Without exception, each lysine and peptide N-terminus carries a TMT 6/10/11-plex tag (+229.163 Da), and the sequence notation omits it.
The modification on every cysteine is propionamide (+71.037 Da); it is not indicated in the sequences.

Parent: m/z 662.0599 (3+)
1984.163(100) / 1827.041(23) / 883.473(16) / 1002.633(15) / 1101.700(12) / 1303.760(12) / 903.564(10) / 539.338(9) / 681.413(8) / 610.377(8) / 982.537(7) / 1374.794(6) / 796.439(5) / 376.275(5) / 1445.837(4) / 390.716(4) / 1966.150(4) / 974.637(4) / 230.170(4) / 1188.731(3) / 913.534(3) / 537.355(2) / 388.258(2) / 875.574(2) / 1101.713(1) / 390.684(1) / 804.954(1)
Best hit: KSTQVVSDAAYK (0.99)
Modifications: only the fixed ones; Formula: C80[13C]12H153N18[15N]3O26; Error: -1.5 ppm; Explained intensity: 86%; Cleavages seen: 9 of 11; Protein match: LIM zinc-binding domain-containing Nebulette (Nebl, Q9DC07); Residues: 148-159; Order not shown by the fragments: K1-T3
Peak assignments: [(1984.16, "parent"), (883.47, "y6"), (1002.63, "b5"), (1101.70, "b6"), (1303.76, "b8"), (903.56, "b4"), (539.34, "y2"), (681.41, "y4"), (610.38, "y3"), (982.54, "y7"), (1374.79, "b9"), (796.44, "y5"), (376.28, "y1"), (1445.84, "b10"), (974.64, "a5"), (230.17, "intact tag"), (1188.73, "b7"), (388.26, "b3(2+)"), (875.57, "a4"), (804.95, "b11(2+)")]

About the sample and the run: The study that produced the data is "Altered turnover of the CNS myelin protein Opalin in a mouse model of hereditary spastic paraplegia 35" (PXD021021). Source species: Mus musculus. Experimental condition: material: brain myelin; mixed conditions: wild type and FA2H knockout at 6, 13 and 17 months. Digested with trypsin. Tandem mass spectra were obtained on LTQ Orbitrap Velos. Fragments with a clear isotope pattern were recalculated as singly charged ions.